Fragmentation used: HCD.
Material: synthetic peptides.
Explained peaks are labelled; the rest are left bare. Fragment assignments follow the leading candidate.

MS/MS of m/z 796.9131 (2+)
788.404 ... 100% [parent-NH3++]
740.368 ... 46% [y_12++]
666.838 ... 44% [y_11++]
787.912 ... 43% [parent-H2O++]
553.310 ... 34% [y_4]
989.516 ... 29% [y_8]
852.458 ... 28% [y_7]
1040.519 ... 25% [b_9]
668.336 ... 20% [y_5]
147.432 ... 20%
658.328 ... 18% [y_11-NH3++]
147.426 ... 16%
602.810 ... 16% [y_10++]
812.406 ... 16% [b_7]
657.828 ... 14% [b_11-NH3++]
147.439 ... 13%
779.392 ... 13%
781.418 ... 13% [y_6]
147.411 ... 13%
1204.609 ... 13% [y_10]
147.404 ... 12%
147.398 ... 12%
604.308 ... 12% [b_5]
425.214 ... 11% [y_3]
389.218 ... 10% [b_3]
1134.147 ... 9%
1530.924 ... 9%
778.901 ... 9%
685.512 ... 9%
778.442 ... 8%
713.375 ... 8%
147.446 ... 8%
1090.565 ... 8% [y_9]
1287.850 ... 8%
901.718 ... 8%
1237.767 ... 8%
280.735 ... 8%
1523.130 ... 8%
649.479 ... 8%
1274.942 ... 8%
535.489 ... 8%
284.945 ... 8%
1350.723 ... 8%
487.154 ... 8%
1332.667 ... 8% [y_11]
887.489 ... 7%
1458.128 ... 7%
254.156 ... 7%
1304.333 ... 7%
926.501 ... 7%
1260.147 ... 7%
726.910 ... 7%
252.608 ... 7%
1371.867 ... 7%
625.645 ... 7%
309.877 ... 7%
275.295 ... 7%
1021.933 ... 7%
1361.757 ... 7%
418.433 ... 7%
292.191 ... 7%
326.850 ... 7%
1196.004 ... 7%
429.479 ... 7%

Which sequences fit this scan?
IFQNTHAIDKYSR
Estimated confidence: 0.99